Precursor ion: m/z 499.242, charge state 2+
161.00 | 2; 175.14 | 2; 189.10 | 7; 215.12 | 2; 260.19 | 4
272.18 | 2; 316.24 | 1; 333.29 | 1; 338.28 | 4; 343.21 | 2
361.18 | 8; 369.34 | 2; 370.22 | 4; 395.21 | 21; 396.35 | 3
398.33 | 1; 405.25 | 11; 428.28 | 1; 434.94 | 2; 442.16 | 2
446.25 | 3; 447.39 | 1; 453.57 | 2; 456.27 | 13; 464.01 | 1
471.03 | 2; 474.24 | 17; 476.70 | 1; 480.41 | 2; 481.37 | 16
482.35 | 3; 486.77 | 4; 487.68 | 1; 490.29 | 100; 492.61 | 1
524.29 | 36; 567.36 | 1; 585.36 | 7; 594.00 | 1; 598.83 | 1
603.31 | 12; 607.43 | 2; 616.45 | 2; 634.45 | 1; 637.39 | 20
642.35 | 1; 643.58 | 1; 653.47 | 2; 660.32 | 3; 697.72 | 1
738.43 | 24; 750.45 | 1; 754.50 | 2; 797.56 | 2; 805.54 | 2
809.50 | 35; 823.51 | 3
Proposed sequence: GMATLEGYR
Conf.: 99%
Mods: none | Calculated monoisotopic mass: 996.4699 Da | Cleavages seen: 7 of 8 | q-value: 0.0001 | From protein: Uncharacterized N-acetyltransferase YitI (yitI, O06744) | Location: 74-82 | Organism: Bacillus subtilis | Precursor neutral mass: 996.469 Da | Residues whose order the peaks leave open: G1-M2
Peak identities: y1 at 175.14 | y2 at 338.28 | y3 at 395.21 | y4 at 524.29 | y5 at 637.39 | y6 at 738.43 | y7 at 809.50 | y7++ at 405.25 | b2 at 189.10 | b3 at 260.19 | b4 at 361.18 | b5 at 474.24 | b6 at 603.31 | b7 at 660.32 | b8 at 823.51 | b5-H2O at 456.27 | b6-H2O at 585.36 | a2 at 161.00 | a5 at 446.25 | parent-H2O++ at 490.29 | y3 isotope at 396.35

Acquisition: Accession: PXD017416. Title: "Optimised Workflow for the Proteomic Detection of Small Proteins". This sample is of Bacillus subtilis subsp. subtilis str. 168 origin. Conditions of this sample: strain: 168 trp+; material: cells; extract: trypsin digest; method: LTQ Orbitrap Elite, CID. The protease used was trypsin. Fragment ions were generated by CID. MS2 resolution: low (0.5 m/z tolerance).